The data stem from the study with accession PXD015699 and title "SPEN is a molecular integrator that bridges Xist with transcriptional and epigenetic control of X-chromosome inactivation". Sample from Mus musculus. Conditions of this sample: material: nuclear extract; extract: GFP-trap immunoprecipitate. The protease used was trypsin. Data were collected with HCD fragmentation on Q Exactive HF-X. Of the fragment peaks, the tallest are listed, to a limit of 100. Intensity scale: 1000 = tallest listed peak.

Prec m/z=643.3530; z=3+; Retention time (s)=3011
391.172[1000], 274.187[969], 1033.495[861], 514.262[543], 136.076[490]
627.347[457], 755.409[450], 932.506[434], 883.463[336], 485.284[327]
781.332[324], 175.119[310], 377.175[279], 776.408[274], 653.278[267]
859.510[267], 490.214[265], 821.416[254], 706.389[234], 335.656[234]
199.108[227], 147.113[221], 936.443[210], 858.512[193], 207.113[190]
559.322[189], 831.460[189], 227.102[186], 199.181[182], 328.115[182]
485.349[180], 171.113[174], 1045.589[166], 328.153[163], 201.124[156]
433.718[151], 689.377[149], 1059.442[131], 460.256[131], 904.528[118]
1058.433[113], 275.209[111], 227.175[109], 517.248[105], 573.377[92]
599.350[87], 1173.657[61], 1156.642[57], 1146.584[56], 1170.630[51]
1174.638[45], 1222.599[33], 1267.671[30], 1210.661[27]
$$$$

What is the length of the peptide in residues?
16 residues long.

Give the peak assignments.
mz,ion
147.113,y1 +K
275.209,y2 +K
573.377,y5 +LQG
831.460,y7 +EE
932.506,y8 +T
1045.589,y9 +L
1173.657,y10 +Q
514.262,b4
627.347,b5 +I
755.409,b6 +Q
883.463,b7 +Q
433.718,b7-17^2+
599.350,a5

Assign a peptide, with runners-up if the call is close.
REVEIQQLTEELQGKK (99%)
Likely interfering peptide: HSQHYQIPDDFVADVR/3 at m/z 642.97, with y1 175.119, y2 274.187, b4 490.214, y5 559.322, b5 653.278, y6 706.389, y7 821.416, y8 936.443, y9 1033.495, y10 1146.584